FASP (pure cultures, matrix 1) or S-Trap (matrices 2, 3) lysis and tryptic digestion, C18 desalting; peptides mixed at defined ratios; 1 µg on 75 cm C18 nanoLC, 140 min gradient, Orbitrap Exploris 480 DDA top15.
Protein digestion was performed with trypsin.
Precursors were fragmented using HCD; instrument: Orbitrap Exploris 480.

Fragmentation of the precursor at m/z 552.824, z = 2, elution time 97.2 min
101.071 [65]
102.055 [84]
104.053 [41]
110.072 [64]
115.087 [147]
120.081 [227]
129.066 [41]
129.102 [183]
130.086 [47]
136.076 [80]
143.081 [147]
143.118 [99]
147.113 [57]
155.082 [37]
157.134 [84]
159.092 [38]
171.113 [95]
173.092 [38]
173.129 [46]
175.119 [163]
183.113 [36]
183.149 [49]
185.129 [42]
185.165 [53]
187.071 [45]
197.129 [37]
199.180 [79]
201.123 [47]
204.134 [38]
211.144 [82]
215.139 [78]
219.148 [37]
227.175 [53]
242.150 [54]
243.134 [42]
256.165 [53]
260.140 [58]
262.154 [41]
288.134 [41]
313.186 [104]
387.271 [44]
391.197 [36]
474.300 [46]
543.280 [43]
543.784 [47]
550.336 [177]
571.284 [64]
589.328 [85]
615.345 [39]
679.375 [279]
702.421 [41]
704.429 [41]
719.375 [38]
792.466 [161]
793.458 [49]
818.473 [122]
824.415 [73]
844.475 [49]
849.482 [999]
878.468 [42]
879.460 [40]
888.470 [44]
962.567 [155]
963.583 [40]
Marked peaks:
y7 849.482
y5 679.375
y4 550.336
y1 175.119
y6 792.466
y8 962.567
b2 143.081
a2 115.087
b4 313.186
internal IG-CO 143.118
internal IG 171.113
immonium E 102.055
internal AI-CO 157.134
immonium Y 136.076
internal LE-CO 215.139
internal AIG 242.150
b3 256.165
y3 387.271
internal LE 243.134
internal AI 185.129
Top candidate: AAIGLEYLVR (confident)
Modified residues: none | Molecular formula: C51H85N13O14 | Neutral mass: 1103.633 Da